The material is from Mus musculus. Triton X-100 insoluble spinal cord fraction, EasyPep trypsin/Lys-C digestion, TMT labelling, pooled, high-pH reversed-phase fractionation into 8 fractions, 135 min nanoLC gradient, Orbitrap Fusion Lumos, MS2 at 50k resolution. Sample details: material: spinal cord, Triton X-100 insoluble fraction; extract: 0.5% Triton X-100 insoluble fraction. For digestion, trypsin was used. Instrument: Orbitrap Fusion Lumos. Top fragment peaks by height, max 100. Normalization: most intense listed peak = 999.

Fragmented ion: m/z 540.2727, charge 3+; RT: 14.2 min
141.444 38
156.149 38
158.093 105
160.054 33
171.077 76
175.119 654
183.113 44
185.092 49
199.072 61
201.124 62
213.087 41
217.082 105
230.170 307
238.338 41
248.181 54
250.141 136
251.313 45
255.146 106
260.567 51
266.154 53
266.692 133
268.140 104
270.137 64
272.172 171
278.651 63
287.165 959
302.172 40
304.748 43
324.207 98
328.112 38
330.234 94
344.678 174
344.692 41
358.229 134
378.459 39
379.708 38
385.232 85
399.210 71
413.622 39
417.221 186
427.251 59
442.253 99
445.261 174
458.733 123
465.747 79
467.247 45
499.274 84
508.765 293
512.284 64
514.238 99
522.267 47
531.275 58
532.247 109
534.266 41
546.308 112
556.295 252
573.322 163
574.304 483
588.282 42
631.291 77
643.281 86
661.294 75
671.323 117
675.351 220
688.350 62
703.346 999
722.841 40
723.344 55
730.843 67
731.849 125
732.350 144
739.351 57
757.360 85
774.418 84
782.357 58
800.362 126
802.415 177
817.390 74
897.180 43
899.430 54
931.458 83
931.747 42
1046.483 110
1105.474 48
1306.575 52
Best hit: (tmt)-QSEEVEDGGGARR (0.99)
Elemental formula: C61[13C]4H108N21[15N]O26
Theoretical neutral mass: 1617.7910 Da
From protein: Long-chain-fatty-acid--CoA ligase 6 (Acsl6, Q91WC3)
Location: 60-72
Peak assignments: 158.09 (y1-NH3); 175.12 (y1); 199.07 (int(SE-H2O)); 217.08 (int(SE)); 230.17 (tag ion); 250.14 (y5-NH3^2); 278.65 (y6-NH3^2); 287.17 (y6^2); 330.23 (a1); 344.68 (y7^2); 358.23 (b1); 385.23 (y3-NH3); 427.25 (b2-H2O); 442.25 (y4-NH3); 445.26 (b2); 458.73 (y9^2); 499.27 (y5-NH3); 534.27 (prec-H2O^3); 546.31 (a3); 556.30 (b3-H2O); 573.32 (y6); 574.30 (b3); 631.29 (y12^2); 671.32 (y7-NH3); 675.35 (a4); 688.35 (y7); 703.35 (b4); 722.84 (b12^2); 723.34 (b12^2+i); 774.42 (a5); 800.36 (y8-NH3); 802.42 (b5); 817.39 (y8); 899.43 (y9-NH3); 931.46 (b6); 1046.48 (b7)